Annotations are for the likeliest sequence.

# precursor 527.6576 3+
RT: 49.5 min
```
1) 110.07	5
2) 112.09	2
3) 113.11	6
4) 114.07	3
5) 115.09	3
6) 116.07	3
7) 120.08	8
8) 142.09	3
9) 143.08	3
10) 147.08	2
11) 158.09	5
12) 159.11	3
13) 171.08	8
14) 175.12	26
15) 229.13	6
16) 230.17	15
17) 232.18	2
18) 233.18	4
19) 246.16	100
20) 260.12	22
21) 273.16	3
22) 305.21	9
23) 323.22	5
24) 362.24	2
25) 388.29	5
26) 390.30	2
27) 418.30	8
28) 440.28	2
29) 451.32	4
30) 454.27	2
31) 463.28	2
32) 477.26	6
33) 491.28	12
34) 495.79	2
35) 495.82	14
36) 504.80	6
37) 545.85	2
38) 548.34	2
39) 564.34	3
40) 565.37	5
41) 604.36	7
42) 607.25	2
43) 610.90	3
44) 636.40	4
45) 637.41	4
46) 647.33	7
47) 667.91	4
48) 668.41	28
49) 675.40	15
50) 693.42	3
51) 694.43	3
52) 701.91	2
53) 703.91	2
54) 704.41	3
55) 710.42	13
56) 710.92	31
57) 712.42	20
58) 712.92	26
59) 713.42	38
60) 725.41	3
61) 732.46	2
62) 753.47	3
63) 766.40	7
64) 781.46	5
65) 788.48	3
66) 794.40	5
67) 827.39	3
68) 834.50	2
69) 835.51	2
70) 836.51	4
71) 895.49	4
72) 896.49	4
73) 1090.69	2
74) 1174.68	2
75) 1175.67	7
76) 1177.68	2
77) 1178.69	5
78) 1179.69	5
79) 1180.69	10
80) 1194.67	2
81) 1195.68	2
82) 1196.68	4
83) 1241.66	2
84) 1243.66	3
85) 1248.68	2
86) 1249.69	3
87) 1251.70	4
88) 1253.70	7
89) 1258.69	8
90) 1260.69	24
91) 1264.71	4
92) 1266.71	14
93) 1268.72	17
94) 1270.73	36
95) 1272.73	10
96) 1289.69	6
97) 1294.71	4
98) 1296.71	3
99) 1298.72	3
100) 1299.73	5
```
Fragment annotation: 112.09 = imm. R-NH3; 158.09 = y1-NH3+; 175.12 = y1+; 229.13 = y2-NH3+; 246.16 = y2+; 305.21 = cleaved tag; 362.24 = b1+; 463.28 = a2+; 491.28 = b2+; 545.85 = y7++; 604.36 = b3+; 610.90 = b6++; 668.41 = b7++; 675.40 = b4+; 732.46 = internal-ALK(+304.21)D; 788.48 = b5+; 1090.69 = y7+
Candidates:
* (+304.21)-GELALK(+304.21)DAR: 99%
Elemental formula: C57[13C]14H123N15[15N]4O20
Theoretical neutral mass: 1579.9543 Da
Bonds covered: 8 of 8
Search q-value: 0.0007
Precursor neutral mass: 1579.951 Da
Residues whose order the peaks leave open: none

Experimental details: The biological material was derived from Homo sapiens. The digesting enzyme was trypsin. Note that the data were acquired on Orbitrap Exploris 480 with HCD fragmentation.